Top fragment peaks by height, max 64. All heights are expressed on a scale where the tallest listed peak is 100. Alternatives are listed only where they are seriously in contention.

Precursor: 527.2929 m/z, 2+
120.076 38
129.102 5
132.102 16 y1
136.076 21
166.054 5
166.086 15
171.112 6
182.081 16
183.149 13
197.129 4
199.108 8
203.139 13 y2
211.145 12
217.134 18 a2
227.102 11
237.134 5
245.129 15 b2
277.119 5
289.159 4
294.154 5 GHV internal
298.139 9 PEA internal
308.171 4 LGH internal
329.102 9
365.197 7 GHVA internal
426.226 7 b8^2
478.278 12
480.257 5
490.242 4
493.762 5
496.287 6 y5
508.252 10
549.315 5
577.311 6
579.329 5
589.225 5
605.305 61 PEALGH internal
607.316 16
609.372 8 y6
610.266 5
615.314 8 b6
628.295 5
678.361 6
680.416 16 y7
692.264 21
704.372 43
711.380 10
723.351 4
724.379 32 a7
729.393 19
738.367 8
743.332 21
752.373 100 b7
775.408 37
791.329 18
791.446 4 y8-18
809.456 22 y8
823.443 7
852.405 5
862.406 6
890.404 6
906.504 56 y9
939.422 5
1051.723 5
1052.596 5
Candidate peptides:
1. FPEALGHVAL [near certain, 99%]
Modifications: none
Chemical formula: C50H76N12O13
Calculated monoisotopic mass: 1052.5655 Da
Error: +5.5 ppm
Share of listed intensity explained: 45%
Backbone bonds with an ion: 9 of 9
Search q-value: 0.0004
Protein match: Membrane-associated phosphatidylinositol transfer protein 1 (PITPNM1, O00562)
Neutral mass: 1052.571 Da
Residues whose order the peaks leave open: none

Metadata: The sample originates from Homo sapiens. Sample conditions: strain: C1R.B*35:01; material: B-lymphoblastoid cells; genotype: transfected with HLA-B*35:01; treatment: uninfected; extract: HLA class I peptides immunopurified with W6/32 antibody; fraction: pool 6. The peptides were not produced by a protease digestion step. Acquired on Q Exactive.